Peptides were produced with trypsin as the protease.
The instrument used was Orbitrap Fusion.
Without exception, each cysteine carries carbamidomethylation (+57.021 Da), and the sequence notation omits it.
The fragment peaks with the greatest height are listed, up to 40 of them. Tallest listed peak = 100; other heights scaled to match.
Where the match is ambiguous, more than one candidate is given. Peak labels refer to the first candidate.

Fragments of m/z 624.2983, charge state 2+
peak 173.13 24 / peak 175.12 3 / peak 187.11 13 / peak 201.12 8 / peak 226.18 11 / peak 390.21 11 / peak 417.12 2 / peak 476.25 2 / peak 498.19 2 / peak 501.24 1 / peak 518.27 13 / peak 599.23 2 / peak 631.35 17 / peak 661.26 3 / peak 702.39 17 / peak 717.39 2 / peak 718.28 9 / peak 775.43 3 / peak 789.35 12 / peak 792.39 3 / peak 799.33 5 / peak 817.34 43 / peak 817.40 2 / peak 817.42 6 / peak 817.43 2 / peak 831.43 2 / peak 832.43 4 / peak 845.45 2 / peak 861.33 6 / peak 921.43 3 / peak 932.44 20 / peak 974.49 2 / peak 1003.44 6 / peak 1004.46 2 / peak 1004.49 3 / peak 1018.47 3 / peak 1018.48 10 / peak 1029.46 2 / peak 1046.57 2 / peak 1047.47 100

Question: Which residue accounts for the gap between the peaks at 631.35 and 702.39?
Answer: The interval measures 71.04 and matches alanine (A), residue mass 71.04.

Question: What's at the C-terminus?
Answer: R, arginine.

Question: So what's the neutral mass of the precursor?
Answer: Result 1246.582 Da; calc: (m/z − 1.00728) × 2.

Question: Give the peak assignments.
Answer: y1 +R = 175.12, y4 +GSA = 390.21, y5 +Q = 518.27, y6 +L = 631.35, y7 +A = 702.39, y8 +D = 817.42, y9 +D = 932.44, y10 +D = 1047.47, b2 +SI = 201.12, y5-NH3 = 501.24, y10-H2O = 1029.46, b6-H2O = 599.23, a2 = 173.13, int DDDA = 417.12

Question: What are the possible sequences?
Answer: SIDDDALQGSAR
Confidence in the match: 99%

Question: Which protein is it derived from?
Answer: DNA-binding protein (APY09_04275, A0A0V8S024), residues 65 to 76.